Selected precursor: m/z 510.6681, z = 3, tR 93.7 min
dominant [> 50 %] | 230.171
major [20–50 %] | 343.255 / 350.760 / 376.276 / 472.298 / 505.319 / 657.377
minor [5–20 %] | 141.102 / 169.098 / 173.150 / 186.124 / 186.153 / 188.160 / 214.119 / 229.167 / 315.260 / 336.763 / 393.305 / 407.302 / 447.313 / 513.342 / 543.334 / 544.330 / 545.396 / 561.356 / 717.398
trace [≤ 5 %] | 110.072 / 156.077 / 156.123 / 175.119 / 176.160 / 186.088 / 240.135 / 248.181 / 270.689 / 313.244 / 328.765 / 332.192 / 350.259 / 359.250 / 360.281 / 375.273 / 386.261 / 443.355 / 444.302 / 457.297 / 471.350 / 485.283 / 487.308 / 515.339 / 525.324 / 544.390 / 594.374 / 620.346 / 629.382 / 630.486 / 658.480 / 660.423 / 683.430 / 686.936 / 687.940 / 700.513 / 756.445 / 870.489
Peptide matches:
1) [TMT6plex]-IK[TMT6plex]IPDEK[TMT6plex]: 0.99
Formula: C62[13C]12H127N12[15N]3O18; Error: +1.8 ppm; Matched intensity: 52%; Cleavages seen: 6 of 6; Neutral mass: 1528.982 Da; Stretches of unproven order: none
Annotation: 230.171 tag ion, 315.260 a1, 343.255 b1, 350.760 b2^2, 359.250 y1-17, 376.276 y1, 407.302 b3^2, 447.313 b4-17^2, 487.308 y2-18, 505.319 y2, 513.342 b5^2, 594.374 y6^2, 620.346 y3, 683.430 internal K[TMT6plex]IPD, 700.513 b2, 717.398 y4
Probably mixed in: [TMT6plex]-IEANVNVNAK[TMT6plex] (3+), giving 472.298 b2, 543.334 b3, 561.356 y3, 657.377 b4, 660.423 y4, 756.445 b5, 870.489 b6

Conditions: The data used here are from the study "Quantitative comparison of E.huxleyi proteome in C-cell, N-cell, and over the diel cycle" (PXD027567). The sample derives from Emiliania huxleyi. The peptides result from digestion with trypsin. Acquisition details: instrument Q Exactive HF, fragmentation HCD.